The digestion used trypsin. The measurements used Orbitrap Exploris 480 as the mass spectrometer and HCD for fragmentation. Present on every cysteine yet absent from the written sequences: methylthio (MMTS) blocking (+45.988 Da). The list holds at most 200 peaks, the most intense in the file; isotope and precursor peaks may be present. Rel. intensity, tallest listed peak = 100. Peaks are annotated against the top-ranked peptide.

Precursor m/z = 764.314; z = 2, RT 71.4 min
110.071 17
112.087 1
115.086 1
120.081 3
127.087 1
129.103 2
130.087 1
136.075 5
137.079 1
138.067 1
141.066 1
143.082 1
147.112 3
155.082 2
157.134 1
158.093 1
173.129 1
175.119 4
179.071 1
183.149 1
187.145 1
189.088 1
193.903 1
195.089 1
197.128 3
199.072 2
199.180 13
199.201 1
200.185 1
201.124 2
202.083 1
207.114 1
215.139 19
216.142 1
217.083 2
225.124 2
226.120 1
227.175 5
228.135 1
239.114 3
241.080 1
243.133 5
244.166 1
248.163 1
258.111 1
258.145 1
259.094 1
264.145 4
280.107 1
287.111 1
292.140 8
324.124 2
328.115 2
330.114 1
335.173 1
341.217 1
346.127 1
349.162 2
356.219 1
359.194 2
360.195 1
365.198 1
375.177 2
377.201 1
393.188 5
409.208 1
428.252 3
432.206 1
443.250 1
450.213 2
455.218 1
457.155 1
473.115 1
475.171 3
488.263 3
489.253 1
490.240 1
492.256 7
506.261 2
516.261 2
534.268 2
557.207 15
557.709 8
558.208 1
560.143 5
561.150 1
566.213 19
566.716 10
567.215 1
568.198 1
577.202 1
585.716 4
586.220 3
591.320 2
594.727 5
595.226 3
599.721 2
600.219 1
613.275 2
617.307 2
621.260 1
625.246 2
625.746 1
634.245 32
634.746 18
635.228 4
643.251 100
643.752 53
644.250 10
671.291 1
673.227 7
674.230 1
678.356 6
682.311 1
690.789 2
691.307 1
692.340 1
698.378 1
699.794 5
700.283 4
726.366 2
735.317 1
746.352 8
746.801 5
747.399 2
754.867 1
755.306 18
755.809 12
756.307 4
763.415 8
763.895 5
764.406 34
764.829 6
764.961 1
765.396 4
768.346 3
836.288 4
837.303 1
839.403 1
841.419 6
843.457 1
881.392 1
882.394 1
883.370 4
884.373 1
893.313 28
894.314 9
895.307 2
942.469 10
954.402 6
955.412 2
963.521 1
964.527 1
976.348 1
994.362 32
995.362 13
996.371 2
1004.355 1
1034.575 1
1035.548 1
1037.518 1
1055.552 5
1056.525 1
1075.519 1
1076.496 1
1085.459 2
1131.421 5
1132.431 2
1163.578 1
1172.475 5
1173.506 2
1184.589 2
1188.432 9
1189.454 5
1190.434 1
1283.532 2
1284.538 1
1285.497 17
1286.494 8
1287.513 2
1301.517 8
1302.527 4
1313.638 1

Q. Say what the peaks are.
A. 175.119 y1, 473.115 y3, 560.143 y4, 673.227 y5, 836.288 y6, 893.313 y7, 994.362 y8, 1131.421 y9, 566.213 y9++, 1188.432 y10, 594.727 y10++, 1285.497 y11, 643.251 y11++, 699.794 y12++, 243.133 b2, 534.268 b5, 692.340 b7, 158.093 y1-NH3, 976.348 y8-H2O, 557.207 y9-H2O++, 585.716 y10-H2O++, 634.245 y11-H2O++, 690.789 y12-H2O++, 225.124 b2-H2O, 516.261 b5-H2O, 617.307 b6-H2O, 215.139 a2, 755.306 p-H2O++, 127.087 internal PG-CO, 155.082 internal PG, 173.129 internal LS-CO, 195.089 internal GH, 201.124 internal LS, 239.114 internal HT, 292.140 internal PGH, 393.188 internal PGHT, 613.275 internal PGHTGY, 110.071 imm. H, 112.087 imm. R-NH3, 136.075 imm. Y, 137.079 imm. Y isotope, 216.142 a2 isotope, 557.709 y9-H2O++ isotope, 558.208 y9-H2O++ 2nd isotope, 561.150 y4 isotope, 566.716 y9++ isotope, 567.215 y9++ 2nd isotope, 586.220 y10-H2O++ isotope, 595.226 y10++ isotope, 634.746 y11-H2O++ isotope, 643.752 y11++ isotope, 644.250 y11++ 2nd isotope, 674.230 y5 isotope, 755.809 p-H2O++ isotope, 756.307 p-H2O++ 2nd isotope, 894.314 y7 isotope, 995.362 y8 isotope, 996.371 y8 2nd isotope, 1132.431 y9 isotope, 1286.494 y11 isotope

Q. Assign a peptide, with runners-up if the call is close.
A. ELPGHTGYLSCCR (0.99)

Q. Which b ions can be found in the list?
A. b2, b5 and b7.

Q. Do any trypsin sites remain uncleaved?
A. Zero missed sites.